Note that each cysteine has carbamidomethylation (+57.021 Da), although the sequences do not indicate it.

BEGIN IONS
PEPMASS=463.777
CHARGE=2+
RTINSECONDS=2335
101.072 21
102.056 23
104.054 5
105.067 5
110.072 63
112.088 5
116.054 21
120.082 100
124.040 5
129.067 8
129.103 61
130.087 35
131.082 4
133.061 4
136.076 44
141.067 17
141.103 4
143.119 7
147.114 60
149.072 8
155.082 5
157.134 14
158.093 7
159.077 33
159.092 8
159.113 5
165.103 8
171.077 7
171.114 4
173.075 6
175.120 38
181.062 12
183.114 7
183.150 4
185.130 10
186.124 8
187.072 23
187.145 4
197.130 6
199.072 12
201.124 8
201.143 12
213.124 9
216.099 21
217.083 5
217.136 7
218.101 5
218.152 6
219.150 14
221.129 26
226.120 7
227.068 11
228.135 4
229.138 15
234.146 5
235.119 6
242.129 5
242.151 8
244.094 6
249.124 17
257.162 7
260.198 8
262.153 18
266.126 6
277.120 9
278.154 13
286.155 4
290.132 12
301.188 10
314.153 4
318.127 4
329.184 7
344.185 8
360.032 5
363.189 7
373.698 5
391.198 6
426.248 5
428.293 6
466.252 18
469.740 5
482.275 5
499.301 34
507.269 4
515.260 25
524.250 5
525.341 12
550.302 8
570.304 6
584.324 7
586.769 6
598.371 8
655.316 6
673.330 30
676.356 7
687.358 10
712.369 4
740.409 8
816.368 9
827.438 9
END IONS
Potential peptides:
* TGGLVPVQR	probable
Formula: C40H71N13O12; Precursor neutral mass: 925.539 Da; Residues the ladder does not order: T1-G2, P6-Q8
Labelled peaks:
175.12,y1
499.30,y4
598.37,y5
159.08,b2
216.10,b3
329.18,b4
158.09,y1-NH3
286.16,y2-NH3
482.28,y4-NH3
141.07,b2-H2O
131.08,a2
301.19,a4
101.07,imm(Q)
112.09,imm(R-NH3)

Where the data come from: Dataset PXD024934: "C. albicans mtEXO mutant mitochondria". Biological source: Candida albicans. The sample: material: isolated mitochondria; extract: FASP trypsin digest. Digestion of the proteins employed trypsin. Instrument: LTQ Orbitrap Elite, HCD.